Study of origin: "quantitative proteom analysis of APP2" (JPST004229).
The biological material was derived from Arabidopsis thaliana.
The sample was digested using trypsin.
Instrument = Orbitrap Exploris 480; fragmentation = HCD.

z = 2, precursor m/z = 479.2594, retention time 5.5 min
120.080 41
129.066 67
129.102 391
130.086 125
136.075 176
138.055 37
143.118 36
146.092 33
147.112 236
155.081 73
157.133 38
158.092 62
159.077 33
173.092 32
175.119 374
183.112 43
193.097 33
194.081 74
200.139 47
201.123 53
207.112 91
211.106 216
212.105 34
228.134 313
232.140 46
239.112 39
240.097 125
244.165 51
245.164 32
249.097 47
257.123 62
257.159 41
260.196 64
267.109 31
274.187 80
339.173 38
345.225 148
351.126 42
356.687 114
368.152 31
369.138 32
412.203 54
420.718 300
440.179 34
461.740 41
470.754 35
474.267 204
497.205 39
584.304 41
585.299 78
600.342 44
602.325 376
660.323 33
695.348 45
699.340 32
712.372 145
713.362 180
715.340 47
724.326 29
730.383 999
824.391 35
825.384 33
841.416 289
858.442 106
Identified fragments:
mz,ion
175.119,y1
274.187,y2
345.225,y3
474.267,y4
602.325,y5
730.383,y6
858.442,y7
228.134,b2
158.092,y1-NH3
257.159,y2-NH3
585.299,y5-NH3
712.372,y6-H2O
713.362,y6-NH3
356.687,y6-H2O²⁺
841.416,y7-NH3
420.718,y7-H2O²⁺
211.106,b2-NH3
200.139,a2
257.123,int. QQ
Shortlist:
* VQQQEAVR: 99%
Mods: none | Calculated monoisotopic mass: 956.5039 Da | Neutral mass: 956.504 Da | Order not shown by the fragments: none